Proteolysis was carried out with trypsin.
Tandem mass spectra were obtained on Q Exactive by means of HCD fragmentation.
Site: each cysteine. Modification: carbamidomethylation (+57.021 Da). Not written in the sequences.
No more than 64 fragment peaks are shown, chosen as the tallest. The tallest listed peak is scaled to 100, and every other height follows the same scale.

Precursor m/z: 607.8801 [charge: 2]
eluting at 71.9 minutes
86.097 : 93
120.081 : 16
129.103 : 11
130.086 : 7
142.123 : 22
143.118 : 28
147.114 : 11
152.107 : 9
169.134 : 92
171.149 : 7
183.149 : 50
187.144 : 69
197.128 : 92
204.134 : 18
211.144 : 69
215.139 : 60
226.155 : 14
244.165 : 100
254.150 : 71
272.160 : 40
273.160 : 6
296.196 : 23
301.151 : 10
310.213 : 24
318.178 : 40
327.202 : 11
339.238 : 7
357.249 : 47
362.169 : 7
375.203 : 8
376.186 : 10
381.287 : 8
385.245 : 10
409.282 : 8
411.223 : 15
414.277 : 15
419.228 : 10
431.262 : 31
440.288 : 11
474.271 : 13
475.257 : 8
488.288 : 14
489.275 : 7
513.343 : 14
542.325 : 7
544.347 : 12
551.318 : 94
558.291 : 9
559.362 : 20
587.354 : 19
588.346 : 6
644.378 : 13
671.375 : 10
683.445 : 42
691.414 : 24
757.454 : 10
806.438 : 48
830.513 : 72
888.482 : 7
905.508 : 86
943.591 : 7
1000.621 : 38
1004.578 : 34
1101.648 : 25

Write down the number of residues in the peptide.
A total of 12 residues.

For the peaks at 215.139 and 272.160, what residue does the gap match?
The spacing comes out at 57.021. That corresponds to glycine (G), residue mass 57.021.

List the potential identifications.
LTGIFGLVGIPK
Posterior probability: 0.99
Alternatives: none in contention

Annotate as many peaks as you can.
L/I immonium = 86.097, F immonium = 120.081, y1-H2O = 129.103, y1-NH3 = 130.086, y1 = 147.114, a2 = 187.144, b2-H2O = 197.128, b2 = 215.139, y2-H2O = 226.155, y2 = 244.165, b3-H2O = 254.150, b3 = 272.160, int. GLVG = 327.202, y3-H2O = 339.238, y3 = 357.249, int. GIFG = 375.203, b4 = 385.245, int. TGIF = 419.228, y5 = 513.343, y7 = 683.445, y8 = 830.513, y9 = 943.591, y10 = 1000.621
Another precursor seems to contribute: LPVVDFILNGK, charge 2, m/z 607.86; its peaks: y2 = 204.134, b2 = 211.144, b3 = 310.213, y3 = 318.178, b4 = 409.282, y4 = 431.262, y5 = 544.347, b6 = 671.375, y6 = 691.414, y7 = 806.438, y8 = 905.508, y9 = 1004.578